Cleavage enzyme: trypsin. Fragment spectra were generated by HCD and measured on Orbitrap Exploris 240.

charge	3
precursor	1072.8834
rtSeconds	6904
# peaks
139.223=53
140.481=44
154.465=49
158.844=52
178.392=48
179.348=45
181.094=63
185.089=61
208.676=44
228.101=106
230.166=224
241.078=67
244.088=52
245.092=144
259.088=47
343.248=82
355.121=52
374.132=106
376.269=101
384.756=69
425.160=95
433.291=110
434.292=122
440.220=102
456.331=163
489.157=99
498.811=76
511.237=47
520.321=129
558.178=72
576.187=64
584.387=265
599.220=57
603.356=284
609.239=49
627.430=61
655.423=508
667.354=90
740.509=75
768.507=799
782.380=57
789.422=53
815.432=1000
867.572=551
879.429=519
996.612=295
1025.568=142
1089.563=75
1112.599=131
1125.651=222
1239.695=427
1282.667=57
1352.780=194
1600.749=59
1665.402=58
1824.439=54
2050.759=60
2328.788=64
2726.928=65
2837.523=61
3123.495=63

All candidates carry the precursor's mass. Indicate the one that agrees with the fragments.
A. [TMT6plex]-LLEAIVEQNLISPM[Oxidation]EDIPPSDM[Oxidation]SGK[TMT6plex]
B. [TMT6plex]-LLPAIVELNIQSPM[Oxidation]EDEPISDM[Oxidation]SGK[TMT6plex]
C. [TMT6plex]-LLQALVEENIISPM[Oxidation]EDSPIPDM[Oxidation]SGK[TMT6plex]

Best fit: C
A count of matched b and y ions gives 10 for A, 7 for B and 18 for C.

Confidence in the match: 0.99
Assignments: 376.269 y1+, 433.291 y2+, 520.321 y3+, 667.354 y4+, 782.380 y5+, 879.429 y6+, 440.220 y6++, 1089.563 y8+, 343.248 b1+, 456.331 b2+, 584.387 b3+, 655.423 b4+, 768.507 b5+, 867.572 b6+, 996.612 b7+, 1125.651 b8+, 1239.695 b9+, 1352.780 b10+, 603.356 y4-CH4SO+, 815.432 y6-CH4SO+, 1025.568 y8-CH4SO+, 1112.599 y9-CH4SO+, 1600.749 y13-CH4SO+, 627.430 a4+, 740.509 a5+, 185.089 int(SP), 241.078 int(EE-H2O), 244.088 int(EN), 245.092 int(PM[Oxidation]), 259.088 int(EE), 374.132 int(PM[Oxidation]E), 489.157 int(PM[Oxidation]ED), 576.187 int(PM[Oxidation]EDS), 230.166 whole tag